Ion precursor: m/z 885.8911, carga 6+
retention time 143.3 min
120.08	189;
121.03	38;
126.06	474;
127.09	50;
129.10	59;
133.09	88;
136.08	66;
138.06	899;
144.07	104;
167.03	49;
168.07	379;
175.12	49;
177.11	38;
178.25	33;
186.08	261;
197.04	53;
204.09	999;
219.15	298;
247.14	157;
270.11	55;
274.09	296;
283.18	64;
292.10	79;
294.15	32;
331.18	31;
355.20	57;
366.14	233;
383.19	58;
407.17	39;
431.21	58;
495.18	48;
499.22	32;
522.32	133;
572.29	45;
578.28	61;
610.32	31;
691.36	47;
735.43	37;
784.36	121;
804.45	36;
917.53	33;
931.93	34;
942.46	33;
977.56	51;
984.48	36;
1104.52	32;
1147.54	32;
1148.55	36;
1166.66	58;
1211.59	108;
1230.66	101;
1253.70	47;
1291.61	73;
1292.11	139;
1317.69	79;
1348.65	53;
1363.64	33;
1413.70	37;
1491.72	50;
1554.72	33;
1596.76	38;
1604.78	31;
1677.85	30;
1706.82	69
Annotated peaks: none made
Likeliest peptide: unassigned

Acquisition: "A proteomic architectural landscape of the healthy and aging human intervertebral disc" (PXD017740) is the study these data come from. The biological material was derived from Homo sapiens. Proteins were subjected to digestion with trypsin. MS/MS on Orbitrap Fusion Lumos, fragmentation by HCD.